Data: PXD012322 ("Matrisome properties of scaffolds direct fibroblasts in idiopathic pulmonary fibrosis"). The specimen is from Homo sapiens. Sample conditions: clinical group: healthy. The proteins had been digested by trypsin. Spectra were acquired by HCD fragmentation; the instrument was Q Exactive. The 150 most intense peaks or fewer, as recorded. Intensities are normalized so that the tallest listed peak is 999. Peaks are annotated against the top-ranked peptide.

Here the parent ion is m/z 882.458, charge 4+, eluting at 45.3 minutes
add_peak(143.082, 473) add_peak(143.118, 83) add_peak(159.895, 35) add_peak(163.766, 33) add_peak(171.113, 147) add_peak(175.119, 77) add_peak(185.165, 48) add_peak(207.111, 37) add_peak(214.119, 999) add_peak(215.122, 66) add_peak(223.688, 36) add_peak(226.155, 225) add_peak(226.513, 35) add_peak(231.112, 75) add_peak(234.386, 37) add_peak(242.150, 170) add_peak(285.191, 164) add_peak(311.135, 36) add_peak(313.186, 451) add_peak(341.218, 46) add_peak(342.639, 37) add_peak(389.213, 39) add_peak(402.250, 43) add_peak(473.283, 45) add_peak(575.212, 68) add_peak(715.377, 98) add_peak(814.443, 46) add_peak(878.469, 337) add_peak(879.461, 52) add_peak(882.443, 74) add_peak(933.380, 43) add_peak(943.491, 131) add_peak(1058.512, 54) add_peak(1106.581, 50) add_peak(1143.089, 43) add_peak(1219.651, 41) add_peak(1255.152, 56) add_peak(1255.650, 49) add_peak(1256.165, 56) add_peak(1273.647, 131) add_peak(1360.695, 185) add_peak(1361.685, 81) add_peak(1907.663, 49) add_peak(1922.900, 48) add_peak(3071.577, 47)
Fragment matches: y1 +R at 175.119; y3 +VQ at 402.250; y4 +A at 473.283; y6 +QN at 715.377; y7 +V at 814.443; y8 +E at 943.491; y9 +D at 1058.512; y11 +SK at 1273.647; y12 +S at 1360.695; y22^2 at 1255.152; b1 +[Carbamyl]-V at 143.082; b2 +A at 214.119; b3 +V at 313.186; a3 at 285.191; int AV-CO at 143.118; int AV at 171.113; int PK at 226.155; int IQ at 242.150; int VIQ at 341.218; b2 isotope at 215.122; y22^2 isotope at 1255.650
Candidates, best first: {"[Carbamyl]-VAVIQFSDDPKVEFLLNAHSSKDEVQNAVQR": 0.40}